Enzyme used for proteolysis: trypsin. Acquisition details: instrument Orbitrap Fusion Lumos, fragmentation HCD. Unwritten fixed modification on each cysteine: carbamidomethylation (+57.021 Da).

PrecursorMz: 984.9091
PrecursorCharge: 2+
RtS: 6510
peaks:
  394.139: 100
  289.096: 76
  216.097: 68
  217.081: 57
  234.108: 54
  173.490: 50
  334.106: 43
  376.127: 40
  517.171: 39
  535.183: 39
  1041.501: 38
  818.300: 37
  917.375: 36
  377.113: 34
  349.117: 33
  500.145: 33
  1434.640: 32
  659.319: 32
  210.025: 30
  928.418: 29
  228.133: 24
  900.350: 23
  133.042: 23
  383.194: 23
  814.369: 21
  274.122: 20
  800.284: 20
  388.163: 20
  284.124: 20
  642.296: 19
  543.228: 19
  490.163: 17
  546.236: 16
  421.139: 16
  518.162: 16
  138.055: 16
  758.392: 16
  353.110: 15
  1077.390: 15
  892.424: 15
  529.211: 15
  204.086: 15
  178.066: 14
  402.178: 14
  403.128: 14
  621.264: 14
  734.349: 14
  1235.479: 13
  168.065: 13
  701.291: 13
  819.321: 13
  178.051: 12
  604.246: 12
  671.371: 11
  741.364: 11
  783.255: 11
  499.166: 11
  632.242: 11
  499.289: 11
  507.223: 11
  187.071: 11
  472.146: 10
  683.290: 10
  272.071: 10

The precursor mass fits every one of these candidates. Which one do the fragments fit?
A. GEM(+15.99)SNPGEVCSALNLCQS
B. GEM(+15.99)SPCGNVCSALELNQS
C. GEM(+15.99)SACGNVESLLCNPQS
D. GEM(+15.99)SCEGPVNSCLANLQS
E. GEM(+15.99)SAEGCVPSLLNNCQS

(A)
Counting the matched b and y ions gives 16 for A, 4 for B, 4 for C, 6 for D and 5 for E.

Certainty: firm, 99%
Marked peaks:
133.042 immonium C(cam)
187.071 b2
216.097 y2-H2O
217.081 y2-NH3
228.133 internal LN
234.108 y2
274.122 internal LC
284.124 internal PGE
289.096 internal CQ
334.106 b3
349.117 internal M(+15.99)SN
376.127 y3-H2O
377.113 y3-NH3
383.194 internal PGEV
388.163 internal NLC
394.139 y3
402.178 internal LCQ
403.128 b4-H2O
421.139 b4
507.223 y4
517.171 b5-H2O
518.162 b5-NH3
535.183 b5
604.246 y5-NH3
621.264 y5
632.242 b6
734.349 y6
800.284 b8-H2O
818.300 b8
892.424 y8
900.350 b9-NH3
917.375 b9
1077.390 b10
1235.479 b12
1434.640 y13